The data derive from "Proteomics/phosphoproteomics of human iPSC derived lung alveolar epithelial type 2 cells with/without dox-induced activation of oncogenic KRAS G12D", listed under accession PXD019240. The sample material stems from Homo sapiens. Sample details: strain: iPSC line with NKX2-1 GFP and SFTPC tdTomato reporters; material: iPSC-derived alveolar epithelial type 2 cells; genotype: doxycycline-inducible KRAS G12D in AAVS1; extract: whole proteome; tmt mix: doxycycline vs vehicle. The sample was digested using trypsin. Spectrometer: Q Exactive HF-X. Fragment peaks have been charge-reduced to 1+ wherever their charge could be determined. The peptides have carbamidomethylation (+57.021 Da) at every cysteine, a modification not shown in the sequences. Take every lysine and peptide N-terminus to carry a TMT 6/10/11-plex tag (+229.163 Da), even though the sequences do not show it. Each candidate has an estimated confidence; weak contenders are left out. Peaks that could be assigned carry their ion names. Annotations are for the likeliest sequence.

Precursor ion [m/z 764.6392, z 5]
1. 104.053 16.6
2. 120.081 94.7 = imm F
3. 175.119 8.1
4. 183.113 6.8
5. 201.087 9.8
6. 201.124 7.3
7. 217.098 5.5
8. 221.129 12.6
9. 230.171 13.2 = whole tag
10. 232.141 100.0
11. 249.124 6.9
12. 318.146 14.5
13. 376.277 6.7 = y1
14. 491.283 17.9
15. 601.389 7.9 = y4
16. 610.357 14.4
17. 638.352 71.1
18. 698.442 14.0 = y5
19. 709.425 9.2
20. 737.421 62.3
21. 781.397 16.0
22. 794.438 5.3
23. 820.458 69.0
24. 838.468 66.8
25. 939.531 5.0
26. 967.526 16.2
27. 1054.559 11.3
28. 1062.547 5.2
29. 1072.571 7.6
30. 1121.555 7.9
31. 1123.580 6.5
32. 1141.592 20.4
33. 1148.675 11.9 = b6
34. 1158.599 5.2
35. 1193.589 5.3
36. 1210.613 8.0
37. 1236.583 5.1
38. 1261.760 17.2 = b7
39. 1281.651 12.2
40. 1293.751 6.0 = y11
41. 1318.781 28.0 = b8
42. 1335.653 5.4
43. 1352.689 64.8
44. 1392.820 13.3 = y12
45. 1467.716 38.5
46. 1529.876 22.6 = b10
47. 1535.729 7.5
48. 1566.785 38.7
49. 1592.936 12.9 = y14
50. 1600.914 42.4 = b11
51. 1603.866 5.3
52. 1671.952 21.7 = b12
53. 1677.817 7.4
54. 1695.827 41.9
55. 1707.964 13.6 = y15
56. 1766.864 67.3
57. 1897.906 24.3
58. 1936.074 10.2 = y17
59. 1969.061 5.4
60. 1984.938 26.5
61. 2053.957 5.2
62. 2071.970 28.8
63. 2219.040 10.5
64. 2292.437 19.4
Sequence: KTPESFLGPNAALVDLDSLVSRPGPTPPGAK, probability 90%
Modified residues: only the fixed ones
Chemical formula: C164[13C]12H287N40[15N]3O50
Theoretical neutral mass: 3818.1551 Da
Share of listed intensity explained: 25%
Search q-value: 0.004
Source protein: Epsin-1 (EPN1, Q9Y6I3)
Position in protein: 469-499
Organism: Homo sapiens
Measured neutral mass: 3818.160 Da
Order not fixed by the main ion series: K1-F6, P9-N10, L13-V14, D15-L16, S18-L19, S21-T26, P28-A30